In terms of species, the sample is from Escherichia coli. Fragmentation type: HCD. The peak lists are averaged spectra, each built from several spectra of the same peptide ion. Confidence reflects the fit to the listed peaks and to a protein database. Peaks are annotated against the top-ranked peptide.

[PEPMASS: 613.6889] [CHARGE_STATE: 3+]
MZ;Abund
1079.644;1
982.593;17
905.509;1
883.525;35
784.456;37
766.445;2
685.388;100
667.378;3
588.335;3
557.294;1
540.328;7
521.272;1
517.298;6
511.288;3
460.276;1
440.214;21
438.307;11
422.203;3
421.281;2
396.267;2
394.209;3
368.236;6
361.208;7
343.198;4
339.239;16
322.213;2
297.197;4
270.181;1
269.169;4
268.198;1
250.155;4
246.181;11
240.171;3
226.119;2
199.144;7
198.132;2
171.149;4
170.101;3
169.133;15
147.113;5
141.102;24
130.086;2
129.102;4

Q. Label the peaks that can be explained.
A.
| m/z | ion |
|---|---|
| 147.113 | y1 +K |
| 246.181 | y2 +V |
| 361.208 | y3 +D |
| 460.276 | y4 +V |
| 517.298 | y5 +G |
| 588.335 | y6 +A |
| 685.388 | y7 +P |
| 343.198 | y7(2+) |
| 784.456 | y8 +V |
| 883.525 | y9 +V |
| 982.593 | y10 +V |
| 1079.644 | y11 +P |
| 540.328 | y11(2+) |
| 129.102 | y1-18 |
| 130.086 | y1-17 |
| 667.378 | y7-18 |
| 766.445 | y8-18 |
| 171.149 | internal VV-28 |
| 199.144 | internal VV |
| 226.119 | internal PAG |
| 297.197 | internal KAP |
| 440.214 | internal PAGVD |

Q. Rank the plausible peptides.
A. M[Oxidation]SRVAKAPVVVPAGVDVK - 0.99

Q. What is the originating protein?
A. Large ribosomal subunit protein uL6 (rplF, P0AG55), residues 1 to 18.

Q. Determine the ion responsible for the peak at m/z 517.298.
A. Peak m/z 517.298 -> y5: the last 5 residues (GVDVK), charge 1+.